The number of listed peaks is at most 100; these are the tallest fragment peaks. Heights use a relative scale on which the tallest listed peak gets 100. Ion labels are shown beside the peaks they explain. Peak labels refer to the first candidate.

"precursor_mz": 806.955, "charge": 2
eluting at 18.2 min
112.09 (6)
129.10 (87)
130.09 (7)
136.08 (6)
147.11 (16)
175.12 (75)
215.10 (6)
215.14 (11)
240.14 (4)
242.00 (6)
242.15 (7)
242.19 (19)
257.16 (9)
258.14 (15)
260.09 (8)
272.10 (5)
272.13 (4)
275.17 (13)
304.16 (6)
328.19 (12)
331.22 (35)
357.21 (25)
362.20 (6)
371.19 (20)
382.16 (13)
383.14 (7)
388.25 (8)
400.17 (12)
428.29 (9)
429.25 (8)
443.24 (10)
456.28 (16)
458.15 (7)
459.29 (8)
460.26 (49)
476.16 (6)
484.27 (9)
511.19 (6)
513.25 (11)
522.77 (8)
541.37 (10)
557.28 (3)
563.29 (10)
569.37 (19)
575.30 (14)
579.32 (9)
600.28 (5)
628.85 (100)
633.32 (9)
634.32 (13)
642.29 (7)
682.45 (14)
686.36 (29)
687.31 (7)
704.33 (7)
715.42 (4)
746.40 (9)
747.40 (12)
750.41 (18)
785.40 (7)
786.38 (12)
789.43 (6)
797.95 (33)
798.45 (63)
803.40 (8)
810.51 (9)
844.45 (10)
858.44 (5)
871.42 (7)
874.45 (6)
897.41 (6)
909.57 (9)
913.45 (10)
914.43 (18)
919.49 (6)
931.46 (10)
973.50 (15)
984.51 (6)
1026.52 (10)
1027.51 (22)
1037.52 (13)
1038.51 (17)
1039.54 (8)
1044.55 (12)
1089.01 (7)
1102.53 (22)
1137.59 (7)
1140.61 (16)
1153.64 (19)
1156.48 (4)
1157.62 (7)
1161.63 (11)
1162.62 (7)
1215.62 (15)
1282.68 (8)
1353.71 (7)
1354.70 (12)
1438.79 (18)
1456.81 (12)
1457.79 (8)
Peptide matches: no reliable match
Neutral mass: 1611.895 Da

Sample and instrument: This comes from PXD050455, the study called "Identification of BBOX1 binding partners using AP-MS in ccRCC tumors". Taxon: Homo sapiens. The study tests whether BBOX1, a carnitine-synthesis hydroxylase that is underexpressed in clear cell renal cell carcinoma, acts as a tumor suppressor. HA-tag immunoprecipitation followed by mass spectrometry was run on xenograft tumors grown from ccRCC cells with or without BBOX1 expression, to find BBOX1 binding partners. Digest: trypsin. The mass spectrometer used was Q Exactive HF, with HCD as the fragmentation method.